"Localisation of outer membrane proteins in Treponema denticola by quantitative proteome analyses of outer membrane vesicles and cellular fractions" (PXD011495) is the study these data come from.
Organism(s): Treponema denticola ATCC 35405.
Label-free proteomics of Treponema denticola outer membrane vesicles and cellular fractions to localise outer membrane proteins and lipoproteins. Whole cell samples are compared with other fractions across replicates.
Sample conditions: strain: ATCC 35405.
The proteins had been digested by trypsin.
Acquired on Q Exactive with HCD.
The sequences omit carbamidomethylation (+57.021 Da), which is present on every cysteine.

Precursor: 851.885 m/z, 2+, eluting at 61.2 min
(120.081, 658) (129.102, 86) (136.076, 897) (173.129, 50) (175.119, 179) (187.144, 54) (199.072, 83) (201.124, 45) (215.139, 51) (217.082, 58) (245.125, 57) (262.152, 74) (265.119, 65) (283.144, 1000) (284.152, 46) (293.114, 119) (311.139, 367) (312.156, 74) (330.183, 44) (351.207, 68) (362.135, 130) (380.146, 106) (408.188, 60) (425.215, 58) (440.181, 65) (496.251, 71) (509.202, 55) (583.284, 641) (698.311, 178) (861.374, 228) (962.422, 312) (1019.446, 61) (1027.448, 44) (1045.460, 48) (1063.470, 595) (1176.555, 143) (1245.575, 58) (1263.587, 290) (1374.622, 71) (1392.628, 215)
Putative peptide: FYESLTTYDSAYSR
Probability: 99%
Other contenders: none
Calculated monoisotopic mass: 1701.7522 Da | Share of listed intensity explained: 94% | Bonds covered: 12 of 13 | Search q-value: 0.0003 | Taxon: Treponema denticola | Neutral mass: 1701.755 Da
Fragment annotation: 175.119 is y1 | 262.152 is y2 | 425.215 is y3 | 496.251 is y4 | 583.284 is y5 | 698.311 is y6 | 861.374 is y7 | 962.422 is y8 | 1063.470 is y9 | 1176.555 is y10 | 1263.587 is y11 | 1392.628 is y12 | 311.139 is b2 | 440.181 is b3 | 245.125 is y2-NH3 | 408.188 is y3-NH3 | 1045.460 is y9-H2O | 1245.575 is y11-H2O | 1374.622 is y12-H2O | 509.202 is b4-H2O | 283.144 is a2 | 173.129 is internal SL-CO | 187.144 is internal LT-CO | 199.072 is internal ES-H2O | 201.124 is internal SL | 215.139 is internal LT | 217.082 is internal ES | 265.119 is internal TY | 293.114 is internal YE | 362.135 is internal YES-H2O | 380.146 is internal YES | 120.081 is immonium F | 136.076 is immonium Y